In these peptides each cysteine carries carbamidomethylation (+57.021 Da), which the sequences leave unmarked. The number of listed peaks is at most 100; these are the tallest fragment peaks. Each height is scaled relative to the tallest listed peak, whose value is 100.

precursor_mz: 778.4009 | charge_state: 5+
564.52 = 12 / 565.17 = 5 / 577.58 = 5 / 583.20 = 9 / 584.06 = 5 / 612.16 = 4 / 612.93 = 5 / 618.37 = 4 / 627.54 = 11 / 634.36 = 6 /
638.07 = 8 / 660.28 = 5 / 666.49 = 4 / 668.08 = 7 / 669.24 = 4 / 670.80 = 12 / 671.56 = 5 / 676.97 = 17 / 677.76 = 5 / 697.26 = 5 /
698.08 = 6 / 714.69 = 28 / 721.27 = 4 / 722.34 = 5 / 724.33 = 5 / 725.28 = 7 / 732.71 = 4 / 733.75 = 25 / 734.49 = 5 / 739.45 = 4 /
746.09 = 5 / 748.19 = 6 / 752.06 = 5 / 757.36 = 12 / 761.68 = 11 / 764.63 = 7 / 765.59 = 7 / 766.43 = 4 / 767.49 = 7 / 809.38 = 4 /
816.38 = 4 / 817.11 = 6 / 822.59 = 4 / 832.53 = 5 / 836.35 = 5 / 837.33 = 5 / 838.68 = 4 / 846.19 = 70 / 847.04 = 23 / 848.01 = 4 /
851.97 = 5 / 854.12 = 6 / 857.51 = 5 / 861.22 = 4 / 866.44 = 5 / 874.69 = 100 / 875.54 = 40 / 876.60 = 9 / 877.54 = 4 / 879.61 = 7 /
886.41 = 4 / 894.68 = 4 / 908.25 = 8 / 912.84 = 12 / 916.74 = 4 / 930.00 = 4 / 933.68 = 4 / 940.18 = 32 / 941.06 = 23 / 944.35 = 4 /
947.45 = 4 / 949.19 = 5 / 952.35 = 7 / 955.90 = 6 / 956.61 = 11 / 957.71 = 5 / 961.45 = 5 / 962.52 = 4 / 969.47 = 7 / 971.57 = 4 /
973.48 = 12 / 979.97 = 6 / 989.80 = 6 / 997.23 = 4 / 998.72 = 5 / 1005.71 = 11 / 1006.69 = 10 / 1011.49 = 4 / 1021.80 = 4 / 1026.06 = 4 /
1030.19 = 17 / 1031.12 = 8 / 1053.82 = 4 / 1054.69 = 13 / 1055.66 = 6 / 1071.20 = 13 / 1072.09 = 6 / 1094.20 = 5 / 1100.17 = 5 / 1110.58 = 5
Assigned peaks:
y18 2+: 940.18
y20 3+: 714.69
b11 2+: 627.54
b12 2+: 676.97
b18 2+: 1005.71
y16 2+ or y24 3+: 846.19
b16 2+ or y17 2+: 874.69
y20 2+ or b19 2+: 1071.20
Match: ELPDEDKIELAVINPAYVMGPVINGSMSTSSEVVKR
Assignment confidence: probable, 90%
PTMs: none; Molecular formula: C169H279N43O57S2; Calculated monoisotopic mass: 3886.9696 Da; Error: -0.4 ppm; Matched intensity: 31%; Cleavages seen: 4 of 35; Observed mass: 3886.968 Da; Order not fixed by the main ion series: E1-A11, I13-A16, Y17-V18, M19-R36

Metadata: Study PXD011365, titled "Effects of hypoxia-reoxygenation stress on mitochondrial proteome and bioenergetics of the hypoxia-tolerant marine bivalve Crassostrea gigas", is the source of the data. Source organism: Magallana gigas. Sample details: material: gill mitochondria; extract: phosphoprotein-enriched mitochondrial proteins. The proteins were cleaved with trypsin. Fragment tolerance: 0.5 m/z.